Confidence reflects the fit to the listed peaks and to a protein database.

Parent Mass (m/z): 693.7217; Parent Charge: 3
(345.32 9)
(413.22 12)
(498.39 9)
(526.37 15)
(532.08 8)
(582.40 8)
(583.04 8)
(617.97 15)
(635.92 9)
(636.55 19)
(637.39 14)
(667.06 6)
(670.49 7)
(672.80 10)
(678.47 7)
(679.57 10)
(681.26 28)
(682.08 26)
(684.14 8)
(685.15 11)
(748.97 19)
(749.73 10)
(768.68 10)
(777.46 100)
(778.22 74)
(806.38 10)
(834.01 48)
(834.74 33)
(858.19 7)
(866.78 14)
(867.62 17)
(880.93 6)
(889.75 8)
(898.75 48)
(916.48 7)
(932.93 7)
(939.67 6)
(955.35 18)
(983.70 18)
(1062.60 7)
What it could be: {"LGLELGVYATPETFVVDKK": 0.90}
Modified residues: none | Elemental formula: C97H155N21O29 | Calculated monoisotopic mass: 2078.1300 Da | Intensity explained: 48% | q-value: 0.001 | Neutral mass: 2078.143 Da | Order not shown by the fragments: V7-Y8, P11-T13, F14-K19
Peak identities: 777.46 is y14^2, 834.01 is y15^2, 898.75 is y16^2, 748.97 is y13^2, 955.35 is y17^2, 983.70 is y18^2, 526.37 is b5, 617.97 is y11^2, 413.22 is b4, 672.80 is b13^2, 498.39 is a5, 532.08 is y9^2, 582.40 is y10^2, 916.48 is b9, 1062.60 is y9

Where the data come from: Species listed for the study: Bathymodiolus thermophilus and Bathymodiolus azoricus. The proteins underwent trypsin digestion. Fragments were measured at unit resolution, so match them within 0.5 m/z.